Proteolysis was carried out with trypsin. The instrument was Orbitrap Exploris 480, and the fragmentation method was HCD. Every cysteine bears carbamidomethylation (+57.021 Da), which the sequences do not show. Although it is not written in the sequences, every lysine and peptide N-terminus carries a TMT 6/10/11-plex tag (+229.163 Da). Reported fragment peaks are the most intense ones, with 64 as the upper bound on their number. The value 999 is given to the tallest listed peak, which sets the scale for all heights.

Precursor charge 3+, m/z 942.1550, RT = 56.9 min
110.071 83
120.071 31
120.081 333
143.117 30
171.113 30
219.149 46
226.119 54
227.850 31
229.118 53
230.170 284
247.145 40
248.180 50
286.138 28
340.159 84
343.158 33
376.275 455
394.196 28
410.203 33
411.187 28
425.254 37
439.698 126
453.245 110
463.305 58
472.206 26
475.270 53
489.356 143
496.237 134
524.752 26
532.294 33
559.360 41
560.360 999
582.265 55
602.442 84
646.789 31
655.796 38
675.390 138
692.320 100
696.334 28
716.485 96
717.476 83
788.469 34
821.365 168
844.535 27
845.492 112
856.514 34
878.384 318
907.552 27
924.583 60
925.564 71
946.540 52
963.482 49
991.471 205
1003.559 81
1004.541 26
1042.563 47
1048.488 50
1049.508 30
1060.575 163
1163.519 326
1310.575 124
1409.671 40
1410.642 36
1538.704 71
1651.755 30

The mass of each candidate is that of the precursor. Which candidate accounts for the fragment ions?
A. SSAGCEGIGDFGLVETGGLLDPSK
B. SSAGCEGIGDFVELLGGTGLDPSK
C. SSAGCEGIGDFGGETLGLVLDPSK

B
The counts of b and y ions that match are 14 for A, 20 for B and 14 for C.

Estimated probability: 99%
Matched peaks: 120.081 [F immonium]; 143.117 [internal GI-CO]; 171.113 [internal GI]; 219.149 [internal FV-CO]; 229.118 [internal VE]; 230.170 [whole tag]; 247.145 [internal FV]; 286.138 [internal IGD]; 343.158 [internal GIGD]; 376.275 [y1]; 463.305 [y2]; 475.270 [b3]; 532.294 [b4]; 560.360 [y3]; 675.390 [y4]; 692.320 [b5]; 788.469 [y5]; 821.365 [b6]; 845.492 [y6]; 878.384 [b7]; 946.540 [y7]; 991.471 [b8]; 1003.559 [y8]; 1042.563 [y9-H2O]; 1048.488 [b9]; 1060.575 [y9]; 1163.519 [b10]; 1310.575 [b11]; 1409.671 [b12]; 1538.704 [b13]